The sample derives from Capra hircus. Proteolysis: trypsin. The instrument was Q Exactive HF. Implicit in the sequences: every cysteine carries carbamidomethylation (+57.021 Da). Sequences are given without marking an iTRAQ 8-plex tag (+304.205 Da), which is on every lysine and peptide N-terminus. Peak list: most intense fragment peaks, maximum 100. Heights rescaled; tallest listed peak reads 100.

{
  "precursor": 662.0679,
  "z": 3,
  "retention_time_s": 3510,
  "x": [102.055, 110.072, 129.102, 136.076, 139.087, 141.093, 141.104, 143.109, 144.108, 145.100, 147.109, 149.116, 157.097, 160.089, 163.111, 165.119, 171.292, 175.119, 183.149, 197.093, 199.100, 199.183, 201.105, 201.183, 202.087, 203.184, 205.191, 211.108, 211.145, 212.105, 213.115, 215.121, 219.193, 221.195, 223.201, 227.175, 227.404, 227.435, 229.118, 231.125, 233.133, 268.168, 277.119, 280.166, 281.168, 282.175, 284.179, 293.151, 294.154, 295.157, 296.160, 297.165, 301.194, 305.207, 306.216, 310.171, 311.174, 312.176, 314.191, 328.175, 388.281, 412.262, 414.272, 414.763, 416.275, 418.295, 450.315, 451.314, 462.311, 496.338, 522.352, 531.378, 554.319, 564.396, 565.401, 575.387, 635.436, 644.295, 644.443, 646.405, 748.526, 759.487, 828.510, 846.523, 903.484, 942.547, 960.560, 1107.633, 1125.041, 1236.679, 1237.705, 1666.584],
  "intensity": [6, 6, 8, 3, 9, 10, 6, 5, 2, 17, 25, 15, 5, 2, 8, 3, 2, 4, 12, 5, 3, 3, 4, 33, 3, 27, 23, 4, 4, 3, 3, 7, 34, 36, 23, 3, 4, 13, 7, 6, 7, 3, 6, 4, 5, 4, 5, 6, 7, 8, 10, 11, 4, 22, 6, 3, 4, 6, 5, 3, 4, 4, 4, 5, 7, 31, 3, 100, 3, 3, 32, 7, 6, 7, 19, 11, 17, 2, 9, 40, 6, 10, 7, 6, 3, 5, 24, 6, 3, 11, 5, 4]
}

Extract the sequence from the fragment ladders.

Precursor m/z 662.0679, charge 3+, neutral mass 1983.182 Da.

The y series is read from the C-terminus and starts from water plus a proton (19.018):
y1 451.314: +432.296 = K(+304.21)
y2 522.352: +71.038 = A
y3 635.436: +113.084 = L/I
y4 748.526: +113.090 = L/I
What remains between the final y ion and the whole peptide (MH+)? 1235.66 = an unread stretch

Start at 1.007 (a proton) and follow the b series from the N-terminus:
b1 418.295: +417.288 = L/I with the terminal +304.21
b2 531.378: +113.083 = L/I
b3 646.405: +115.027 = D
b4 759.487: +113.082 = L/I
b5 846.523: +87.036 = S
b6 960.560: +114.037 = N
b7 1107.633: +147.073 = F
b8 1236.679: +129.046 = E

The peptide comes out as ILDLSNFEILAK, calculated mass 1983.187 Da. Note that the steps do not separate L from I.

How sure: very strong
Peaks accounted for: immonium E (102.06), b1 (418.30), y1 (451.31), y2 (522.35), b2 (531.38), y3 (635.44), b3 (646.41), y4 (748.53), b4 (759.49), b5-H2O (828.51), b5 (846.52), b6-H2O (942.55), b6 (960.56), b7 (1107.63), b8 (1236.68)